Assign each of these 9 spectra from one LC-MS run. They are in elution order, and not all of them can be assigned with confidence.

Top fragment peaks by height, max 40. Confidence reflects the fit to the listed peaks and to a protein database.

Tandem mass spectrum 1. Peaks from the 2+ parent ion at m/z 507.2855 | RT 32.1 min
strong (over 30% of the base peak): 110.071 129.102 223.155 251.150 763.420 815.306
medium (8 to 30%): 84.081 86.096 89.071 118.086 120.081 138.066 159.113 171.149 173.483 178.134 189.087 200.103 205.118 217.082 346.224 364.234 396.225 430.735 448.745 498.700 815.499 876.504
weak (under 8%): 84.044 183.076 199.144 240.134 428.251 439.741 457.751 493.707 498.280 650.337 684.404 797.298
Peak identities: 118.086 -> y1; 205.118 -> y2; 650.337 -> y6; 763.420 -> y7; 876.504 -> y8; 251.150 -> b2; 364.234 -> b3; 448.745 -> b8++; 346.224 -> b3-H2O; 396.225 -> b7-H2O++; 439.741 -> b8-H2O++; 223.155 -> a2; 498.280 -> p-H2O++; 189.087 -> TS internal; 217.082 -> SE internal; 84.044 -> E-H2O immonium; 84.081 -> K-NH3 immonium; 86.096 -> L/I immonium; 110.071 -> H immonium
Top candidate: HLLKSETSV
Estimated probability: 0.99
Cleavages seen: 5 of 8 | Order not fixed by the main ion series: K4-T7

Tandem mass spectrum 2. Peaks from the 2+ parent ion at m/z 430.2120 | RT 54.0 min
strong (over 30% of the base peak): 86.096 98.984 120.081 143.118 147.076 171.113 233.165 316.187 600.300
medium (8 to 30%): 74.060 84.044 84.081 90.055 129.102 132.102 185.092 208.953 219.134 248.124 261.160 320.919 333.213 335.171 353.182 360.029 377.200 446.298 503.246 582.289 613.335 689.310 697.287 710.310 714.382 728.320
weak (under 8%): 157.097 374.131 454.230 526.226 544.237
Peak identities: 132.102 -> y1; 219.134 -> y2; 316.187 -> y3; 689.310 -> y7; 171.113 -> b2; 544.237 -> b6; 728.320 -> b8; 526.226 -> b6-H2O; 710.310 -> b8-H2O; 143.118 -> a2; 374.131 -> SDGN internal; 86.096 -> L/I immonium
Top candidate: GLSDGNPSL
Estimated probability: 0.98
Cleavages seen: 4 of 8 | Order not fixed by the main ion series: G1-L2, S3-N6
Probably co-isolated: FLPPGTTGA, 2+, precursor 430.73. Ions: 90.055 -> y1; 147.076 -> y2; 248.124 -> y3; 261.160 -> b2; 503.246 -> y6; 600.300 -> y7; 613.335 -> b6; 714.382 -> b7

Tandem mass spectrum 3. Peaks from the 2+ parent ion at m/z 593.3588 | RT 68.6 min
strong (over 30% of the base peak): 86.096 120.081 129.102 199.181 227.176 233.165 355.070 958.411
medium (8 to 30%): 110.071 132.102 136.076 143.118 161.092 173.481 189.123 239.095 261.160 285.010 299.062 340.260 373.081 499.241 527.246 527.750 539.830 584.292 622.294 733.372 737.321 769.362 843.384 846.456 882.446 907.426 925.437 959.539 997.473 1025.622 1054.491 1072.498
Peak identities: 161.092 -> y2; 733.372 -> y7; 846.456 -> y8; 959.539 -> y9; 227.176 -> b2; 340.260 -> b3; 1025.622 -> b9; 539.830 -> b10-H2O++; 199.181 -> a2; 86.096 -> L/I immonium
Top candidate: ILLLEKDVTAA
Estimated probability: 0.90
Cleavages seen: 4 of 10 | Order not fixed by the main ion series: E5-T9
Probably co-isolated: FLGEHGQLDGL, 2+, precursor 593.30. Ions: 132.102 -> y1; 189.123 -> y2; 261.160 -> b2; 769.362 -> b7; 882.446 -> b8; 925.437 -> y9; 997.473 -> b9; 1054.491 -> b10

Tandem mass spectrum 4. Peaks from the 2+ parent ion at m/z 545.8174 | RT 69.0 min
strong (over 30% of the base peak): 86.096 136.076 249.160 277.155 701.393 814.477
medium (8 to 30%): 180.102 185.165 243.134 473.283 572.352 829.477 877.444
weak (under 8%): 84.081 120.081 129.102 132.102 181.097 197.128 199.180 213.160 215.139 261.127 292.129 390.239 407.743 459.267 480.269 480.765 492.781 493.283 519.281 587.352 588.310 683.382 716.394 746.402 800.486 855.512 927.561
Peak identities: 132.102 -> y1; 473.283 -> y4; 572.352 -> y5; 701.393 -> y6; 814.477 -> y7; 407.743 -> y7++; 927.561 -> y8; 277.155 -> b2; 390.239 -> b3; 519.281 -> b4; 480.269 -> b8++; 683.382 -> y6-H2O; 249.160 -> a2; 215.139 -> IE-CO internal; 243.134 -> IE internal; 86.096 -> L/I immonium; 136.076 -> Y immonium
Top candidate: YIIEVNARL
Estimated probability: 0.99
Cleavages seen: 6 of 8 | Order not fixed by the main ion series: N6-R8

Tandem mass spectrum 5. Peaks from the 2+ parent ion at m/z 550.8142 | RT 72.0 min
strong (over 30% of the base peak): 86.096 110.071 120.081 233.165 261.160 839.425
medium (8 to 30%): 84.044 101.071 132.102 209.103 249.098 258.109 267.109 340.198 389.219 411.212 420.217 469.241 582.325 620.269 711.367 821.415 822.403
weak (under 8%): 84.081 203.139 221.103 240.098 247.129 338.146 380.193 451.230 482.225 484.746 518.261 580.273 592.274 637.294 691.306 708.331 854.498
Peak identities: 132.102 -> y1; 247.129 -> y2; 854.498 -> b8; 84.044 -> E-H2O immonium; 86.096 -> L/I immonium; 101.071 -> Q immonium
Top candidate: VVSEVVLQDL
Estimated probability: 0.45
Next best: KIIEELQDL (prob. 0.10)
Probably co-isolated: FIQEIEHAL, 2+, precursor 550.29. Ions: 203.139 -> y2; 261.160 -> b2; 340.198 -> y3; 389.219 -> b3; 469.241 -> y4; 518.261 -> b4; 582.325 -> y5; 711.367 -> y6; 839.425 -> y7

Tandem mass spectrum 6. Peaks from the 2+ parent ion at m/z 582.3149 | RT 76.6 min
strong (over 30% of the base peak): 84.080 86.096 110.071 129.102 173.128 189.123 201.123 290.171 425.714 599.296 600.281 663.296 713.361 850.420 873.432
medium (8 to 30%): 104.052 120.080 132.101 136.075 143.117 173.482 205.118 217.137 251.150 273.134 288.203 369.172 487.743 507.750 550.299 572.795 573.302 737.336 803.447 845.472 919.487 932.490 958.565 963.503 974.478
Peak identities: 132.101 -> y1; 288.203 -> y2; 550.299 -> y4; 713.361 -> y5; 850.420 -> y6; 425.714 -> y6++; 963.503 -> y7; 201.123 -> b2; 173.128 -> a2; 251.150 -> LH internal; 86.096 -> L/I immonium; 110.071 -> H immonium; 120.080 -> F immonium; 136.075 -> Y immonium
Top candidate: SLLHYFDRL
Estimated probability: 0.99
Cleavages seen: 6 of 8 | Order not fixed by the main ion series: S1-L2, F6-D7

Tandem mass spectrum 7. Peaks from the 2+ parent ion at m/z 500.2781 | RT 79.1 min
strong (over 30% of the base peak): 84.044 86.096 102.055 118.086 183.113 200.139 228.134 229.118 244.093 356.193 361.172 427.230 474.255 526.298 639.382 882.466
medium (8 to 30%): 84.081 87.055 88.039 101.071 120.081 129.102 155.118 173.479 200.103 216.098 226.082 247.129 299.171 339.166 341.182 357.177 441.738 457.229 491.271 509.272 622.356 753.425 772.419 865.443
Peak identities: 118.086 -> y1; 247.129 -> y2; 361.172 -> y3; 474.255 -> y4; 772.419 -> y7; 228.134 -> b2; 356.193 -> b3; 427.230 -> b4; 526.298 -> b5; 639.382 -> b6; 753.425 -> b7; 882.466 -> b8; 229.118 -> y2-H2O; 457.229 -> y4-NH3; 339.166 -> b3-NH3; 509.272 -> b5-NH3; 622.356 -> b6-NH3; 865.443 -> b8-NH3; 87.055 -> a1; 200.139 -> a2; 491.271 -> p-H2O++; 200.103 -> QA internal; 216.098 -> NE-CO internal; 226.082 -> NE-H2O internal; 244.093 -> NE internal; 299.171 -> QAV internal; 357.177 -> INE internal; 84.044 -> E-H2O immonium; 86.096 -> L/I immonium; 101.071 -> Q immonium; 102.055 -> E immonium
Top candidate: NLQAVINEV
Estimated probability: 0.99
Cleavages seen: 7 of 8 | Order not fixed by the main ion series: N1-L2

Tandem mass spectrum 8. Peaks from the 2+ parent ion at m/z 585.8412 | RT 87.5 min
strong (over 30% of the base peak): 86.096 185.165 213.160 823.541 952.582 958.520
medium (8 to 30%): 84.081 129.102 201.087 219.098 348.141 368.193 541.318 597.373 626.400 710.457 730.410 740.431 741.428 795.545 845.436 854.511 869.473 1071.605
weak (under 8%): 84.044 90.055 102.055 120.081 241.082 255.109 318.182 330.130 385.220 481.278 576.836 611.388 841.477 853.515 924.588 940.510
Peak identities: 90.055 -> y1; 219.098 -> y2; 348.141 -> y3; 730.410 -> y6; 845.436 -> y7; 958.520 -> y8; 1071.605 -> y9; 213.160 -> b2; 597.373 -> b5; 710.457 -> b6; 823.541 -> b7; 952.582 -> b8; 541.318 -> b9++; 201.087 -> y2-H2O; 330.130 -> y3-H2O; 940.510 -> y8-H2O; 185.165 -> a2; 795.545 -> a7; 924.588 -> a8; 576.836 -> p-H2O++; 385.220 -> LDR internal; 84.044 -> E-H2O immonium; 86.096 -> L/I immonium; 102.055 -> E immonium
Top candidate: VLLDRLLEEA
Estimated probability: 0.99
Cleavages seen: 9 of 9 | Order not fixed by the main ion series: none

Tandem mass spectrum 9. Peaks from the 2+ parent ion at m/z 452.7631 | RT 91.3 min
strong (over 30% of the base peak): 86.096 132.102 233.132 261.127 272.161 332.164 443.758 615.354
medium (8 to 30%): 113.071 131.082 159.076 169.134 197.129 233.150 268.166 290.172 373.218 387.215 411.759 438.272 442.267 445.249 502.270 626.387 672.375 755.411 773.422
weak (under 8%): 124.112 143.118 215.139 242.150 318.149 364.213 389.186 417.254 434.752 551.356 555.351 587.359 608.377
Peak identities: 132.102 -> y1; 233.150 -> y2; 290.172 -> y3; 261.127 -> b2; 332.164 -> b3; 445.249 -> b4; 502.270 -> b5; 615.354 -> b6; 672.375 -> b7; 773.422 -> b8; 215.139 -> y2-H2O; 272.161 -> y3-H2O; 442.267 -> y5-H2O; 555.351 -> y6-H2O; 626.387 -> y7-H2O; 197.129 -> b2-CH4SO; 268.166 -> b3-CH4SO; 438.272 -> b5-CH4SO; 551.356 -> b6-CH4SO; 608.377 -> b7-CH4SO; 755.411 -> b8-H2O; 233.132 -> a2; 417.254 -> a4; 587.359 -> a6; 443.758 -> p-H2O++; 131.082 -> GT-CO internal; 159.076 -> GT internal; 242.150 -> AIG internal; 86.096 -> L/I immonium
Top candidate: M(ox)LAIGIGTL
Estimated probability: 0.99
Cleavages seen: 7 of 8 | Order not fixed by the main ion series: M1-L2

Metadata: The sample analysed here came from Homo sapiens. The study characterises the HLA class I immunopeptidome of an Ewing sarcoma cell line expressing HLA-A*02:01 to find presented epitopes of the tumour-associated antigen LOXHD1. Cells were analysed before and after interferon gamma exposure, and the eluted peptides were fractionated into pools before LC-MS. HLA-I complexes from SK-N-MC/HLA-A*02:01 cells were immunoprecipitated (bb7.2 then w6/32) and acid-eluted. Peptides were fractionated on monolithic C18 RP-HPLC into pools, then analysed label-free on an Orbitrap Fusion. Experimental condition: run type: fraction series; strain: SK-N-MC expressing HLA-A*02:01; material: cells; health: Ewing sarcoma; treatment: interferon gamma; dose: 100 IU/mL; time: 24 h; extract: HLA class I peptides (bb7.2 immunoprecipitation); fraction: 3. Protease treatment was omitted before the peptides were measured. The mass spectrometer used was Orbitrap Fusion, with HCD as the fragmentation method.